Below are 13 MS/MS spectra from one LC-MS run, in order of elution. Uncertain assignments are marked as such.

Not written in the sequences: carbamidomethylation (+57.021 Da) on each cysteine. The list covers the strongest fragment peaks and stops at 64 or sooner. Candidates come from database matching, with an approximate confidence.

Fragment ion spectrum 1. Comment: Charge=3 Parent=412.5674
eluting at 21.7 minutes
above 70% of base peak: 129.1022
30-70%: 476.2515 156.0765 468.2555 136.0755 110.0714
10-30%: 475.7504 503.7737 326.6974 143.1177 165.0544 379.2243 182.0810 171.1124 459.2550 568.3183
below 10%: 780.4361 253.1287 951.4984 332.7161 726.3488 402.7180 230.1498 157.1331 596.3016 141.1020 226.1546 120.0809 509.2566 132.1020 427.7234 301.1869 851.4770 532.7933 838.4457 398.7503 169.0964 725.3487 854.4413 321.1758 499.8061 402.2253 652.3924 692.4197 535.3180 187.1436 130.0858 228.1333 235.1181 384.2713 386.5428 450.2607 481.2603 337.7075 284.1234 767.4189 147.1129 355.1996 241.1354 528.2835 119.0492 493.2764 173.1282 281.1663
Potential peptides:
1. TKAPADLRGVAH, 99%
Chemical formula: C53H90N18O16
Share of listed intensity explained: 27%
Fragment matches:
110.0714	immonium H
156.0765	y1
228.1333	int. GVA
230.1498	b2
284.1234	int. PAD
301.1869	b3
326.6974	y6^2
459.2550	y9-18^2
468.2555	y9^2
503.7737	y10^2
652.3924	y6
767.4189	y7
838.4457	y8

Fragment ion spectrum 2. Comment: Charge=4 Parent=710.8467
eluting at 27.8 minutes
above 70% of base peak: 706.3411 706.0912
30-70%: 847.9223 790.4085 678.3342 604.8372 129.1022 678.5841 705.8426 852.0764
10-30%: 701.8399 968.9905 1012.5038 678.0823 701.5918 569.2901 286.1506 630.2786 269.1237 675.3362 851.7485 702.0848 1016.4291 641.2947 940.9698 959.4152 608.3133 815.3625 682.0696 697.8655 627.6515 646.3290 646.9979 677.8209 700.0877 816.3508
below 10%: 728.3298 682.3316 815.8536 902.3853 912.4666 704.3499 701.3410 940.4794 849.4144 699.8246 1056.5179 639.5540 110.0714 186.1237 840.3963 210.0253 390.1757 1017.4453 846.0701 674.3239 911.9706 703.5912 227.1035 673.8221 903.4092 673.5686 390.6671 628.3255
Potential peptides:
1. ERPSGNSSSGGKN[+0.9840]GQGEPARVRCSHLL as its M+2 isotope, 90%
Chemical formula: C113H188N42O42S
Share of listed intensity explained: 72%
Fragment matches:
110.0714	immonium H
186.1237	int. GK
227.1035	int. EP
269.1237	b2-17
286.1506	b2
604.8372	y10^2
608.3133	y16^3
630.2786	b13^2
641.2947	b6
646.3290	y18^3
675.3362	y19^3
678.0823	y26^4
678.3342	y26^4 M+1
678.5841	y26^4 M+2
697.8655	y12^2
704.3499	y20^3
705.8426	precursor-18^4
706.0912	precursor-17^4
706.3411	precursor-17^4 M+1
728.3298	b7
790.4085	y14^2
815.3625	b8
815.8536	b17^2
816.3508	b17^2 M+1
847.9223	y15^2
851.7485	y25^3
852.0764	y25^3 M+1
902.3853	b9
911.9706	y16^2
912.4666	y16^2 M+1
940.4794	y17^2
959.4152	b10
968.9905	y18^2
1012.5038	y19^2
1016.4291	b11

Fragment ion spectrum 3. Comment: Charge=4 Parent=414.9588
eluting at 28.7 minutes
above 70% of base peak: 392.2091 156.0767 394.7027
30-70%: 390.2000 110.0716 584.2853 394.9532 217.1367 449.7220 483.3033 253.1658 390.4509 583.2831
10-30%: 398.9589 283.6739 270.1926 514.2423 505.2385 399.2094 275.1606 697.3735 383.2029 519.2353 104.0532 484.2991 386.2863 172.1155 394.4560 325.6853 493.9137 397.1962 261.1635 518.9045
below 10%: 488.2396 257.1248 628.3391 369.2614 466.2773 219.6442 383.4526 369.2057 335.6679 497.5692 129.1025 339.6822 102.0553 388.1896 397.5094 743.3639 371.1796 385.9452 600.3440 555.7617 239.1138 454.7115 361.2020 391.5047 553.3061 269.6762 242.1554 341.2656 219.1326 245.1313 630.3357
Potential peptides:
1. IRVNM[+15.9949]EDLREQTH, 99%
Chemical formula: C67H113N23O24S
Share of listed intensity explained: 45%
Fragment matches:
102.0553	immonium E
104.0532	immonium M
110.0716	immonium H
156.0767	y1
239.1138	y2-18
242.1554	b4^2
253.1658	b2-17
257.1248	y2
270.1926	b2
335.6679	y5^2
341.2656	a3
369.2614	b3
383.2029	y6-18^2
392.2091	y6^2
398.9589	precursor-64^4
399.2094	precursor-64^4 M+1
449.7220	y7^2
466.2773	b4-17
483.3033	b4
505.2385	y8-18^2
514.2423	y8^2
630.3357	b5

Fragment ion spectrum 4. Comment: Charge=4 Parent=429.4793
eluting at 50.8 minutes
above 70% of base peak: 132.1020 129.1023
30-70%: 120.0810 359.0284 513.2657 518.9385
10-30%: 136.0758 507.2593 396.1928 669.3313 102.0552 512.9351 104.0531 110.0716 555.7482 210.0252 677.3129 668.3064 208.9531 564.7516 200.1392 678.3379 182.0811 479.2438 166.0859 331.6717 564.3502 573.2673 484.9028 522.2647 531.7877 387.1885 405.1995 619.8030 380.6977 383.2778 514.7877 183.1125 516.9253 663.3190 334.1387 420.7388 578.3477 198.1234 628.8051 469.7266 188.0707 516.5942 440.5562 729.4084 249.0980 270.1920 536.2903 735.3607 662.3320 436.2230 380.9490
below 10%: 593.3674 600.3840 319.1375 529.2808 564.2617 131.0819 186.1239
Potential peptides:
1. EHREKEFGDKVNLL as its M+1 isotope, 90%
Chemical formula: C75H120N22O24
Share of listed intensity explained: 36%
Fragment matches:
102.0552	a1
110.0716	immonium H
120.0810	immonium F
132.1020	y1
249.0980	b2-18
331.6717	b5-18^2
334.1387	int. EFG
387.1885	int. EKE
396.1928	b6-18^2
405.1995	b6^2
469.7266	b7-18^2
555.7482	b9-18^2
564.7516	b9^2
619.8030	b10-18^2
628.8051	b10^2
662.3320	b5-18
663.3190	b5-17
669.3313	b11-18^2
678.3379	b11^2
735.3607	b12^2

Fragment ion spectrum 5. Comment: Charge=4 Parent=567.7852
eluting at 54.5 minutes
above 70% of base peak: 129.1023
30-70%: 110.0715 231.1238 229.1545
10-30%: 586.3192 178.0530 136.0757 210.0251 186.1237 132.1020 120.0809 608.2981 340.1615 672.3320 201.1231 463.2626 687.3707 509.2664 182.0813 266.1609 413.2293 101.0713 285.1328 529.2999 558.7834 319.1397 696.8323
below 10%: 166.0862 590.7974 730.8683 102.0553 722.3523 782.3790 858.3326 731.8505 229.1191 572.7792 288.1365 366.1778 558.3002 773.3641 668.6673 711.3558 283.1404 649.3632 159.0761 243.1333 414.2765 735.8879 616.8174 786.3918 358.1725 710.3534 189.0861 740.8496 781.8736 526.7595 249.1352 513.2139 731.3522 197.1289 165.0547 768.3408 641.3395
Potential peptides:
1. KHFPEAGIHYPDSTTGDGKPL as its M+1 isotope, 99%
Chemical formula: C102H151N27O32
Share of listed intensity explained: 36%
Fragment matches:
102.0553	immonium E
110.0715	immonium H
120.0809	immonium F
132.1020	y1
136.0757	immonium Y
229.1545	y2
249.1352	b2-17
266.1609	b2
358.1725	int. GDGK
413.2293	b3
509.2664	b9^2
529.2999	y5
586.3192	y6
590.7974	b10^2
687.3707	y7
696.8323	b12^2
731.3522	b13-18^2
731.8505	b13-18^2 M+1
781.8736	b14-18^2
782.3790	b14-18^2 M+1

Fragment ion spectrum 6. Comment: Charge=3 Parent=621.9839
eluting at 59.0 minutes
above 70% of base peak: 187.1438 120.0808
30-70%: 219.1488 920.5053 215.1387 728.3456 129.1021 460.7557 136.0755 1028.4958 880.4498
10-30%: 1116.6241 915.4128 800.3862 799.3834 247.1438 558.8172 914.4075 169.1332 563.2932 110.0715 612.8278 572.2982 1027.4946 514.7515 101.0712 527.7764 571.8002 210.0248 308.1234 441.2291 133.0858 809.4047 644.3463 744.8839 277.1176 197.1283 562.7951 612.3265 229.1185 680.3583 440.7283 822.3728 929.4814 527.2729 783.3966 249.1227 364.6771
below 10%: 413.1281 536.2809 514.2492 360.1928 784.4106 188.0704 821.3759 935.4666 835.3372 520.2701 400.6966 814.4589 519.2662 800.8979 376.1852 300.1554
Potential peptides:
1. VFEEDGAPVPALRQHAQ, 90%
Chemical formula: C82H126N24O26
Share of listed intensity explained: 30%
Fragment matches:
101.0712	immonium Q
110.0715	immonium H
120.0808	immonium F
219.1488	a2
247.1438	b2
376.1852	b3
460.7557	y8^2
558.8172	y10^2
680.3583	y13^2
744.8839	y14^2
809.4047	y15^2
920.5053	y8
1116.6241	y10

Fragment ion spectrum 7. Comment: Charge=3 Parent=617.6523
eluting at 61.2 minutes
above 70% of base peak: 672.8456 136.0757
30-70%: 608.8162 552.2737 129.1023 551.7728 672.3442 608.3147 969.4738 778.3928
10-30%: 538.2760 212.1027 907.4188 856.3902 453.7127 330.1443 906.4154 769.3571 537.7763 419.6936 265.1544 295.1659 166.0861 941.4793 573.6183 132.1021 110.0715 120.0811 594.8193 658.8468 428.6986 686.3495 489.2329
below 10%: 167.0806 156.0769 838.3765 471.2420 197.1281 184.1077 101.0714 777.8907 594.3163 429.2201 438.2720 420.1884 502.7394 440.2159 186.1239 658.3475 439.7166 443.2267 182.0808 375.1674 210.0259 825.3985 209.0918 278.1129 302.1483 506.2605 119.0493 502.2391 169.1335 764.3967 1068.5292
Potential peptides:
1. RSANPQDHPVIQPNYL as its M+2 isotope, 99%
Chemical formula: C81H125N25O25
Share of listed intensity explained: 57%
Fragment matches:
101.0714	immonium Q
110.0715	immonium H
132.1021	y1
136.0757	immonium Y
295.1659	y2
375.1674	int. PNY
429.2201	b4
438.2720	int. PVIQ
453.7127	b8^2
489.2329	y4-17
502.2391	b9^2
502.7394	b9^2 M+1
506.2605	y4
551.7728	b10^2
552.2737	b10^2 M+1
608.3147	b11^2
608.8162	b11^2 M+1
672.3442	b12^2
672.8456	b12^2 M+1
769.3571	b7
777.8907	b14^2
778.3928	b14^2 M+1
906.4154	b8
907.4188	b8 M+1

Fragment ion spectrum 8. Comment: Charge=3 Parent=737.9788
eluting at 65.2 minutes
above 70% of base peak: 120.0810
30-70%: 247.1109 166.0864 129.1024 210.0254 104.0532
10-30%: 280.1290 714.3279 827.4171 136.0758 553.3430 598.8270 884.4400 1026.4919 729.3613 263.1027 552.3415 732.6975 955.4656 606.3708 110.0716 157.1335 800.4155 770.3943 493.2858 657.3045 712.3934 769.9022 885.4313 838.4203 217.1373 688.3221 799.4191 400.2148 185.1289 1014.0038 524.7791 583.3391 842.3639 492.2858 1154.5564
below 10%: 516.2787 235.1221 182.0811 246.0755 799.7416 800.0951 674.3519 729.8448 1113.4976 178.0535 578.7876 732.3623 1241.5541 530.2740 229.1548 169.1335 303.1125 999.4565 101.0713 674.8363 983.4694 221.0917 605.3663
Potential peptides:
1. GNSRGGGAGLGN[+0.9840]NQGSNMGGGMNF, 80%
2. GNSRGGGAGLGNN[+0.9840]QGSNMGGGMNF, 5%
Fragment matches (best match):
101.0713	immonium Q
104.0532	immonium M
120.0810	immonium F
166.0864	y1
263.1027	y2-17
280.1290	y2
303.1125	int. NMG
657.3045	b8
714.3279	b9
799.4191	a10
827.4171	b10
884.4400	b11
999.4565	b12
1113.4976	b13
1241.5541	b14

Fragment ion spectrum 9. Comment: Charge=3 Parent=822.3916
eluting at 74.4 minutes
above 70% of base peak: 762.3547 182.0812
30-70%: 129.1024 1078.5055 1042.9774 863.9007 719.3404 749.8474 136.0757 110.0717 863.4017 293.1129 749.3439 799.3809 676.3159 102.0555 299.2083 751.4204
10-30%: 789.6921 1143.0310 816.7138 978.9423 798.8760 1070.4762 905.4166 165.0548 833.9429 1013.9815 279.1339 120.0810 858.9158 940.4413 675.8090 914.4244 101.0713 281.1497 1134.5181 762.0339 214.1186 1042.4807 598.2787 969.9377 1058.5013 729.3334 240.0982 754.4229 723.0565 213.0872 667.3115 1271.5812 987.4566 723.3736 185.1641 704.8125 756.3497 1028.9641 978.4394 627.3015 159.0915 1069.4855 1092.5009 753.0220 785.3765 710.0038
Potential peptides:
1. NVRGTNDDGHVANFVETEQVVY as its M+2 isotope, 85%
Chemical formula: C105H159N31O38
Share of listed intensity explained: 42%
Fragment matches:
101.0713	immonium Q
102.0555	immonium E
110.0717	immonium H
120.0810	immonium F
136.0757	immonium Y
182.0812	y1
214.1186	b2
281.1497	y2
675.8090	b13^2
676.3159	b13^2 M+1
749.3439	b14^2
749.8474	b14^2 M+1
798.8760	b15^2
799.3809	b15^2 M+1
863.4017	b16^2
863.9007	b16^2 M+1
905.4166	b17-17^2
969.9377	b18-17^2
978.4394	b18^2
978.9423	b18^2 M+1
1042.4807	b19^2
1042.9774	b19^2 M+1

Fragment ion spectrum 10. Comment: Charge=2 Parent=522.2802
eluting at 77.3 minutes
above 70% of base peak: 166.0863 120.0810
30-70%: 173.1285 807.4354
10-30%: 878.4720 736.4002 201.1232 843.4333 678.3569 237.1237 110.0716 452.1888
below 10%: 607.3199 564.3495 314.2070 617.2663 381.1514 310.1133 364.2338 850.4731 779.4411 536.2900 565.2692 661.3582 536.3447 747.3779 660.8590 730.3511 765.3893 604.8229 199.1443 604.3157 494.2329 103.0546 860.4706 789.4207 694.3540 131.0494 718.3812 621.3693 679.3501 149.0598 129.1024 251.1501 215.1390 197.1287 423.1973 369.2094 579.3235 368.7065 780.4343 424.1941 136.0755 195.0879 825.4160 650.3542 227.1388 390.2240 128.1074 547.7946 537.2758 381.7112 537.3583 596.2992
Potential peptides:
1. SILLHGDAAF, 99%
Chemical formula: C48H74N12O14
Share of listed intensity explained: 76%
Fragment matches:
110.0716	immonium H
120.0810	immonium F
166.0863	y1
173.1285	a2
195.0879	int. HG
201.1232	b2
237.1237	y2
251.1501	int. LH
310.1133	int. HGD
314.2070	b3
364.2338	int. LLH
368.7065	b7^2
381.1514	int. HGDA
423.1973	int. LHGD
564.3495	b5
617.2663	y6
621.3693	b6
718.3812	b7-18
730.3511	y7
736.4002	b7
779.4411	a8
789.4207	b8-18
807.4354	b8
843.4333	y8
850.4731	a9
878.4720	b9

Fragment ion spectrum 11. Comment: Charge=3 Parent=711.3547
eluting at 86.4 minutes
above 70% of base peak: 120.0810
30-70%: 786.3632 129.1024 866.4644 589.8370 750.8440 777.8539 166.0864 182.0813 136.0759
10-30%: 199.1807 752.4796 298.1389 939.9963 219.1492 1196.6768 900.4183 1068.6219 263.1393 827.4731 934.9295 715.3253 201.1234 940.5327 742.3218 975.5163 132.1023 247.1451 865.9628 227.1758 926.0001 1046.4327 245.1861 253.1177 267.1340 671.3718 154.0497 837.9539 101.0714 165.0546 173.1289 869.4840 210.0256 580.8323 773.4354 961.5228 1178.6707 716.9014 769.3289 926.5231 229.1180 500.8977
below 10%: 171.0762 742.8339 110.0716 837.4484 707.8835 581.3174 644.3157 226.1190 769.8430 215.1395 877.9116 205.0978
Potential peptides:
1. RIEMNKADNDAGNAAIDSLL as its M+1 isotope, 90%
Chemical formula: C87H147N27O33S
Share of listed intensity explained: 19%
Fragment matches:
132.1023	y1
227.1758	y2-18
245.1861	y2
644.3157	b5
715.3253	b13^2
750.8440	b14^2
777.8539	b15-17^2
786.3632	b15^2
900.4183	b17^2
934.9295	b18-18^2

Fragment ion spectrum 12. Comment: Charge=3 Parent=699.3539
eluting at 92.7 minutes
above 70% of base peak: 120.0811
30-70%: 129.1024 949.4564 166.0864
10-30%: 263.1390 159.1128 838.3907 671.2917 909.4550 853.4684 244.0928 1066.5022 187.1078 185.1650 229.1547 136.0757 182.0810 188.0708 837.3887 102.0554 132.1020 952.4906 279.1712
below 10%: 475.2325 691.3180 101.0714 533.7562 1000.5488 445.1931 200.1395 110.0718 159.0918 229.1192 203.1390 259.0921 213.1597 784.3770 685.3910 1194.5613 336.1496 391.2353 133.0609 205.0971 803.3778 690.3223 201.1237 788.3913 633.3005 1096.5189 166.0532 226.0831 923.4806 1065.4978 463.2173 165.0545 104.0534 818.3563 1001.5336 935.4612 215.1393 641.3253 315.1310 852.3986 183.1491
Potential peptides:
1. VIKASEGPAFFPGRCAEIF, 90%
Chemical formula: C97H146N24O26S
Share of listed intensity explained: 40%
Fragment matches:
102.0554	immonium E
120.0811	immonium F
166.0864	y1
185.1650	a2
213.1597	b2
279.1712	y2
475.2325	y8^2
671.2917	int. PGRCAE
685.3910	b7
852.3986	y7
853.4684	b9
909.4550	b17^2
949.4564	y8
1000.5488	b10
1096.5189	y9

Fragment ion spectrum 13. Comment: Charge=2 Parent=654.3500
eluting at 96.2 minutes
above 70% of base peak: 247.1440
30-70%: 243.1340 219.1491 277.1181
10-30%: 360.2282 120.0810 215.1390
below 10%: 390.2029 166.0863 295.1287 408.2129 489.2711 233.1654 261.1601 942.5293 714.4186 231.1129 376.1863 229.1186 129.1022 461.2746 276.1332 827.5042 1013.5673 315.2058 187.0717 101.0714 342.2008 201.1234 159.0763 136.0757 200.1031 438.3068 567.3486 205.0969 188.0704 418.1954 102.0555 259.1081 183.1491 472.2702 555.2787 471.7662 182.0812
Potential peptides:
1. KPIVEFIDAQ[+0.9840]F, 85%
Chemical formula: C63H94N12O18
Share of listed intensity explained: 24%
Fragment matches:
102.0555	immonium E
120.0810	immonium F
166.0863	y1
277.1181	y2-18
295.1287	y2
438.3068	b4
471.7662	b8^2
472.2702	b8^2 M+1
567.3486	b5
714.4186	b6
827.5042	b7
942.5293	b8
1013.5673	b9

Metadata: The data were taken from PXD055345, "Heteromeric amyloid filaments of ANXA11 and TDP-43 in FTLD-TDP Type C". The sample originates from Homo sapiens. Conditions of this sample: material: prefrontal cortex, sarkosyl-insoluble filament extract; clinical group: FTLD-TDP type C; extract: sarkosyl-insoluble, chymotrypsin digest; fraction: 3. The digesting enzyme was chymotrypsin. Spectra were recorded on Q Exactive Plus using HCD fragmentation.